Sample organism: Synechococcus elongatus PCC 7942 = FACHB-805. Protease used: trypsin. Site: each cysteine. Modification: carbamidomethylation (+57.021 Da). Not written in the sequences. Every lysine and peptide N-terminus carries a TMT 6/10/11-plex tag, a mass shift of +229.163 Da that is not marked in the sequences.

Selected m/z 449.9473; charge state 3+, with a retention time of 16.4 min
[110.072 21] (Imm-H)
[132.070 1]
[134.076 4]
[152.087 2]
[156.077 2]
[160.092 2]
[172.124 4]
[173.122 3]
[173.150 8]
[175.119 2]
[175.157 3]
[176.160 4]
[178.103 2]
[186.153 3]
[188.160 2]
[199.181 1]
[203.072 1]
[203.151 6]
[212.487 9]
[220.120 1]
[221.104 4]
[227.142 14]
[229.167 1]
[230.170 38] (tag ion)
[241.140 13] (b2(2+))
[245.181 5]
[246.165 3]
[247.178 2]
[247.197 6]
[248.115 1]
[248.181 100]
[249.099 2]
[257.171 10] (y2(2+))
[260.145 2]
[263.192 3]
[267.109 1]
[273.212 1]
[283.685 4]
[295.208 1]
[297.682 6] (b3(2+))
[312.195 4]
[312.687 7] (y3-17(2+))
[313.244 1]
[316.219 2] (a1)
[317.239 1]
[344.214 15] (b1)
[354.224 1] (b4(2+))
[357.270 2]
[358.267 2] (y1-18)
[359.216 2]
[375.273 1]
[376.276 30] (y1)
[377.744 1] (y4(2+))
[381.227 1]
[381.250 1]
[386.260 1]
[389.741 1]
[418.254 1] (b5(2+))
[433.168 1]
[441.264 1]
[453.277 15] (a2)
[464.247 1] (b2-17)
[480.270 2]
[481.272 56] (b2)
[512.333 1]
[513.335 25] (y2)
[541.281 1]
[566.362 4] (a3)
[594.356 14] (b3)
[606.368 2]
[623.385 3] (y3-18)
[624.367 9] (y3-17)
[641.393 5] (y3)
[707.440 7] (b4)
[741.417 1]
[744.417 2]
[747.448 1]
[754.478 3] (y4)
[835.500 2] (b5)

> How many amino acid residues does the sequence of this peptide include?
7 residues long.

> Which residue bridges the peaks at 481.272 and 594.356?
The step is 113.084; leucine or isoleucine (L/I) has residue mass 113.084 and matches it.

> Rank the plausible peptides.
#1 NHLLQHK (confidence 99%)

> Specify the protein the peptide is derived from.
Large ribosomal subunit protein bL35 (rpmI, Q31NR1), residues 30 to 36.

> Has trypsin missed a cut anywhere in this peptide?
Count: 0.

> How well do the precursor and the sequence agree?
The mass error is +0.9 ppm, as the calculated m/z is 449.9469.

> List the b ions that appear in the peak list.
b1, b2, b3, b4 and b5.